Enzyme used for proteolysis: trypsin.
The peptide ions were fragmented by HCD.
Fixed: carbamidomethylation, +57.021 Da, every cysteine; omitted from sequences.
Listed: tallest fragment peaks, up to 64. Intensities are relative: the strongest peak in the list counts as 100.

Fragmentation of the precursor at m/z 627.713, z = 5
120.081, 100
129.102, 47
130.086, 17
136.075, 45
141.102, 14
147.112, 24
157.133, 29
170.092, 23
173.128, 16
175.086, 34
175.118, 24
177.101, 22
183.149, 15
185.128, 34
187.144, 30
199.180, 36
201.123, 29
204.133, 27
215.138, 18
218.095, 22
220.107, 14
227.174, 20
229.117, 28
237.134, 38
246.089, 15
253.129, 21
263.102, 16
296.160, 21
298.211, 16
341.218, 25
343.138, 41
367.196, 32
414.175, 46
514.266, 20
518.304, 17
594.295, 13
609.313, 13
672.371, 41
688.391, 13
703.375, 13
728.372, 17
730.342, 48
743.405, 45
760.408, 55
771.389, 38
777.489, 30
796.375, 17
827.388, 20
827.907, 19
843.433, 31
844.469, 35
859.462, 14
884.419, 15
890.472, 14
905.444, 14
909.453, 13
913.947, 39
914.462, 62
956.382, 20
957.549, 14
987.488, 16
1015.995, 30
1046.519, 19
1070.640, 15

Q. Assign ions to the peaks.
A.
ion	m/z
imm(F)	120.08
y1-H2O	129.10
y1-NH3	130.09
y1	147.11
y2	204.13
b4-H2O++	215.14
b2	237.13
b5	518.30
b7	703.38
b8	760.41
y15++	771.39
y8	796.38
b9	859.46
b18++	884.42
y18-NH3++	905.44
y9	909.45
y18++	913.95
y19++	987.49
y20++	1016.00
y10	1046.52

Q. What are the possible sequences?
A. VHPLAGQGVNMGFGDISSLAHHLSTAAFN[+0.9840]GK [very strong, 99%]

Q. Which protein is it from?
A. Ubiquinone biosynthesis monooxygenase COQ6, mitochondrial (COQ6, Q9Y2Z9), residues 371 to 401.

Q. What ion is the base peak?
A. The peak at m/z 120.081 is assigned to imm(F), which represents the immonium ion of phenylalanine.

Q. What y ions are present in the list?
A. y1, y2, y8, y9, y10, y15, y18, y19 and y20.